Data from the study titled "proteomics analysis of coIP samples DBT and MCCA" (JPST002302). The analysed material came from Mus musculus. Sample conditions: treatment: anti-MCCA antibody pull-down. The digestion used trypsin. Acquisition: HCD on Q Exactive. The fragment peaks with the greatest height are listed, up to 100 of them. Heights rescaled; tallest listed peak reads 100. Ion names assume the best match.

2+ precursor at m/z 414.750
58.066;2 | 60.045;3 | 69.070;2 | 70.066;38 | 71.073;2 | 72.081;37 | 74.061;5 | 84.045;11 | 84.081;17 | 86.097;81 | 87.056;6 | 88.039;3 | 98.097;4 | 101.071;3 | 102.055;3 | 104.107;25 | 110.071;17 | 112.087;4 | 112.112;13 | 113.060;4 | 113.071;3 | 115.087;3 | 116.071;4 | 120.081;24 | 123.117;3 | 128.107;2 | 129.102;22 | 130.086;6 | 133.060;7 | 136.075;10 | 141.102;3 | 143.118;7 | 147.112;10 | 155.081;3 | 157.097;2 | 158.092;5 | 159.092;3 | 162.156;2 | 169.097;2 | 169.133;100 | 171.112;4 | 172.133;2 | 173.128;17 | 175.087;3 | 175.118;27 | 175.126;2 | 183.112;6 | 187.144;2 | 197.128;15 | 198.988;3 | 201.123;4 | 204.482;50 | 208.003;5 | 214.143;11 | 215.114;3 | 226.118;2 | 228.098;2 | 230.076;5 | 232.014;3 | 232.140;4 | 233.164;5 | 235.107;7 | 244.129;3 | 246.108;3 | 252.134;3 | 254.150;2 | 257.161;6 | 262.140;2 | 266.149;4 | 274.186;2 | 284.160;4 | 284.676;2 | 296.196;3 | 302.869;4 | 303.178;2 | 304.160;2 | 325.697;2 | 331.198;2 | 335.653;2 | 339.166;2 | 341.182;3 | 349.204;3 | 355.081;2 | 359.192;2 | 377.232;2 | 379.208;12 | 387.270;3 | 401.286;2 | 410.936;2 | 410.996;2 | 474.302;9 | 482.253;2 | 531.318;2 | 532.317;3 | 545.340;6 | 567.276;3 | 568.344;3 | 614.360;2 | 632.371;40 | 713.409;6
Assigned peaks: 175.118: y1 | 304.160: y2 | 545.340: y4 | 632.371: y5 | 84.045: b1 | 197.128: b2 | 284.160: b3 | 158.092: y1-NH3 | 614.360: y5-H2O | 266.149: b3-H2O | 169.133: a2 | 60.045: S immonium | 84.081: K-NH3 immonium | 86.097: L/I immonium | 102.055: E immonium | 112.087: R-NH3 immonium
Ranking:
- (+26)-GLSKIER (prob. 35%)
Measured neutral mass: 827.485 Da